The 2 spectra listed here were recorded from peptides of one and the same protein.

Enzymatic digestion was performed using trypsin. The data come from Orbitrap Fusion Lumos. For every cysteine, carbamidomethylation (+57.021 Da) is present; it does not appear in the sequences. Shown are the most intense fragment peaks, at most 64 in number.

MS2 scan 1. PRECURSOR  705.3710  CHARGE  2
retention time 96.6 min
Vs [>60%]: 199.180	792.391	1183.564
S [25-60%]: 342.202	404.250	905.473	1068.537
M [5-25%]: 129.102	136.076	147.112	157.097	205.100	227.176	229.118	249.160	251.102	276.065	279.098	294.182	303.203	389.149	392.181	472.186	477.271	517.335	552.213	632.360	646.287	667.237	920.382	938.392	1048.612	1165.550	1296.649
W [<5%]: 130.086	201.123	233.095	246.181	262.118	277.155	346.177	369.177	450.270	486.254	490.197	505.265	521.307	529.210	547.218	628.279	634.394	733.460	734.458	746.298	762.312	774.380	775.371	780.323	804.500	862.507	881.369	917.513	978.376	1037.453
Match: ILDYLCDLTGVK - 99%
Fragment ions:
1183.564 → y10
792.391 → y7
199.180 → a2
905.473 → y8
1068.537 → y9
342.202 → b3
404.250 → y4
1296.649 → y11
517.335 → y5
227.176 → b2
392.181 → LDY internal
632.360 → y6
389.149 → LCD internal
303.203 → y3
136.076 → immonium Y
251.102 → DY-CO internal
279.098 → DY internal
147.112 → y1
1165.550 → y10-H2O
276.065 → CD internal
552.213 → DYLC internal
229.118 → LD internal
129.102 → y1-H2O
157.097 → GV internal
477.271 → a4
249.160 → YL-CO internal
490.197 → CDLT internal
505.265 → b4
277.155 → YL internal
130.086 → y1-NH3
201.123 → LD-CO internal
774.380 → y7-H2O
246.181 → y2
775.371 → y7-NH3
Probable co-eluting peptide: TMMYQHADMAGAAVIAGVFK (3+, m/z 704.67): b2 233.095, y2 294.182, y4 450.270, y5 521.307, y6 634.394, y7 733.460, y8 804.500, b8 978.376

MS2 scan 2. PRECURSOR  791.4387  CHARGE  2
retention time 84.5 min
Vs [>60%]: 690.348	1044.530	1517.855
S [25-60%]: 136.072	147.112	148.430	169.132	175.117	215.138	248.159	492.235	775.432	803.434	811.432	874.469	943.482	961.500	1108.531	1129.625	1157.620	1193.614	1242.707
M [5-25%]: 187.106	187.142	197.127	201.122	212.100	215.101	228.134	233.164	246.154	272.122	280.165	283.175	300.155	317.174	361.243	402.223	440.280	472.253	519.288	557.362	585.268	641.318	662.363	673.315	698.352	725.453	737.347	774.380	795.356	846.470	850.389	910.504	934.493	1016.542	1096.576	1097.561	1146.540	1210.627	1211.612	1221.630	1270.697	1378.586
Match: RIEQYIASM[Oxidation]LLTK - 99%
Fragment ions:
690.348 → b5
961.500 → b8
147.112 → y1
1157.620 → b10-CH4SO
874.469 → b7
248.159 → y2
803.434 → b6
1108.531 → b9
943.482 → b8-H2O
557.362 → y5-CH4SO
361.243 → y3
402.223 → b6^2
1221.630 → b10
472.253 → b8-H2O^2
519.288 → y9-H2O^2
673.315 → b5-NH3

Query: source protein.
Uncharacterized protein (g.23426, A0A1B6EKV8, Cuerna arida).

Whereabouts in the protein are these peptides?
RIEQYIASMLLTK (59-71), ILDYLCDLTGVK (83-94).

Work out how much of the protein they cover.
That is 25 of 251 residues, so 10%.